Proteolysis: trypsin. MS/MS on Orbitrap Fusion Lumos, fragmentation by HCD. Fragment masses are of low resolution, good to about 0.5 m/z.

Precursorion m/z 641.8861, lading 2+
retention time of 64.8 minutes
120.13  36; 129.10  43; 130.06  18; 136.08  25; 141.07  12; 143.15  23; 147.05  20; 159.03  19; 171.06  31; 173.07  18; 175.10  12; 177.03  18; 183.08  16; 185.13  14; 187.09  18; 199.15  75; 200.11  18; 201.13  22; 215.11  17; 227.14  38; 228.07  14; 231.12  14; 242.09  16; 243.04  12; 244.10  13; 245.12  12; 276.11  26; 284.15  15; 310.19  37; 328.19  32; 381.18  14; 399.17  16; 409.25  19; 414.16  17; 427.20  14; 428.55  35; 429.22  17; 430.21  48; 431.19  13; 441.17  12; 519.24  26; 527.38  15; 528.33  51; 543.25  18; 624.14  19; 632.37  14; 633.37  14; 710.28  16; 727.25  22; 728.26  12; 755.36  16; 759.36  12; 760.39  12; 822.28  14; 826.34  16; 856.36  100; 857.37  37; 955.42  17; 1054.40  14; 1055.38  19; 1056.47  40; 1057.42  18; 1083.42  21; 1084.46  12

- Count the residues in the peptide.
  12 residues in total.

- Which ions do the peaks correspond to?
  y1 +K 147.05, y4 +PSV 430.21, y5 +I 543.25, y7 +TD 759.36, y8 +P 856.36, y8²⁺ 428.55, y9 +V 955.42, y10 +T 1056.47, b2 +LI 227.14, b3 +T 328.19, b4 +V 427.20, y1-H2O 129.10, b3-H2O 310.19, b4-H2O 409.25, a2 199.15, a4 399.17, y4 M+1 431.19, y8 M+1 857.37, y10 M+1 1057.42

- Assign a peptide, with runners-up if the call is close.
  LITVPTDIPSVK
Probability: 0.99
Could also be: none

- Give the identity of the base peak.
  The peak at m/z 856.36 comes from y8, that is, the last 8 residues (PTDIPSVK), charge 1+.

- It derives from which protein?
  Pre-mRNA processing factor 4 (PRP4)-like domain-containing protein (A0A913XLB1), residues 97 to 108.

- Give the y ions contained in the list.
  y1, y4, y5, y7, y8, y9 and y10.